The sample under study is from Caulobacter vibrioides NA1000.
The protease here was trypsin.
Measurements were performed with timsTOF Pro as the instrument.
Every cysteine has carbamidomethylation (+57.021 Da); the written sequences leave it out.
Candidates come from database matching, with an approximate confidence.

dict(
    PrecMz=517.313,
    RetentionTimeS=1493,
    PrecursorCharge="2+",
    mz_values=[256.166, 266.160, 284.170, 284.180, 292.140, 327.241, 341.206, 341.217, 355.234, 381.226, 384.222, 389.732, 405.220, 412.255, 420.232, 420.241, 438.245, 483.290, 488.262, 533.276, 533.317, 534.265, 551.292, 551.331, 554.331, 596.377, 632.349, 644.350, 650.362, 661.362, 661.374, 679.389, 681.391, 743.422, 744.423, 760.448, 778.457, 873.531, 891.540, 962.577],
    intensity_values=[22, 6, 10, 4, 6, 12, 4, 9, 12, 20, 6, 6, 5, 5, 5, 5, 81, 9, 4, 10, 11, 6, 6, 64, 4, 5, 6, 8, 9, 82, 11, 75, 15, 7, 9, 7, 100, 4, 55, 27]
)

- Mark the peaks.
  284.170 → y(2) +HK
381.226 → y(3) +P
438.245 → y(4) +G
551.331 → y(5) +I
679.389 → y(6) +Q
778.457 → y(7) +V
389.732 → y(7)(2+)
891.540 → y(8) +L
962.577 → y(9) +A
256.166 → b(3) +AAL
355.234 → b(4) +V
483.290 → b(5) +Q
596.377 → b(6) +I
266.160 → y(2)-H2O
327.241 → a(4)
292.140 → int(GPH)
341.217 → int(LVQ)
412.255 → int(ALVQ)

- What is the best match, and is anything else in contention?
  AALVQIGPHK, probability 99%

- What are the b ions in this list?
  b3, b4, b5 and b6.